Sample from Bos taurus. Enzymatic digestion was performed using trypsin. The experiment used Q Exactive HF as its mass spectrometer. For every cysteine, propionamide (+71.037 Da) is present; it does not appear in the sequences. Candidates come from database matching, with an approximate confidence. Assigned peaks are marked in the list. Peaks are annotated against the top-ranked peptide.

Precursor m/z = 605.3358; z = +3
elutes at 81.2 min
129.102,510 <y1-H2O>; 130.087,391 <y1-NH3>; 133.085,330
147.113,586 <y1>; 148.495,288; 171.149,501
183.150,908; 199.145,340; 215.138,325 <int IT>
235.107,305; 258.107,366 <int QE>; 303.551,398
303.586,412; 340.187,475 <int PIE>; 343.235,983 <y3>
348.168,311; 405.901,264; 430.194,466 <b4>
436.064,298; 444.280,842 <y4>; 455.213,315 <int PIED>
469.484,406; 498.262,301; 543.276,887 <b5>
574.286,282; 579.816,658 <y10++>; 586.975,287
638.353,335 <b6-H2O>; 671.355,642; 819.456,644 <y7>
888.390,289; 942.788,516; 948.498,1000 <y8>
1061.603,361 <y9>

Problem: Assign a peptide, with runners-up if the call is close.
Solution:
* ATQELIPIEDFITPVK | 99%

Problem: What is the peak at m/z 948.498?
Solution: For m/z 948.498, the assignment is y8: the last 8 residues (EDFITPVK), charge 1+.